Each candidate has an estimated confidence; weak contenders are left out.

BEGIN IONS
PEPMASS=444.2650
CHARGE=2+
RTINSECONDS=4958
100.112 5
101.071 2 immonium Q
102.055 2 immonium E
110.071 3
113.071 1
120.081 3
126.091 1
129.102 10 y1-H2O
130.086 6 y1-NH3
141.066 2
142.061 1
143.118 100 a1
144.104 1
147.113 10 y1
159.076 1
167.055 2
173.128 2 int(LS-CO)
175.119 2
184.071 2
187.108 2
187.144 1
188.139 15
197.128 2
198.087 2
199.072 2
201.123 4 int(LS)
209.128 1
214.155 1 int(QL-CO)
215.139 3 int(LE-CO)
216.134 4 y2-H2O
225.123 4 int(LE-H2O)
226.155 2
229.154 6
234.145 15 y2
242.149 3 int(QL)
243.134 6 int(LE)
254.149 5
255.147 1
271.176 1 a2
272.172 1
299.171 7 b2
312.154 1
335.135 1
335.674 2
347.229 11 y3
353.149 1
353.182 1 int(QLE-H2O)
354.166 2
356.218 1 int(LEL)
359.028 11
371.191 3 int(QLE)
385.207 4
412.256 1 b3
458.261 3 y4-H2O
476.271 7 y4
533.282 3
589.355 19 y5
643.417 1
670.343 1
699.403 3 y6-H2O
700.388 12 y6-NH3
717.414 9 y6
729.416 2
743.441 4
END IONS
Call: (+57.02)-LQLELSK - 0.90
Modifications: carbamidomethylation on the N-terminus; Calculated monoisotopic mass: 886.5124 Da; Matched intensity: 72%; Bonds covered: 6 of 6; Residues whose order the peaks leave open: none

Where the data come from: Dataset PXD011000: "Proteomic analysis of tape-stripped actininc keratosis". The sample originates from Homo sapiens. Conditions of this sample: material: skin stratum corneum (tape strip); clinical group: normal skin. The digesting enzyme was trypsin. Acquisition details: instrument Q Exactive, fragmentation HCD.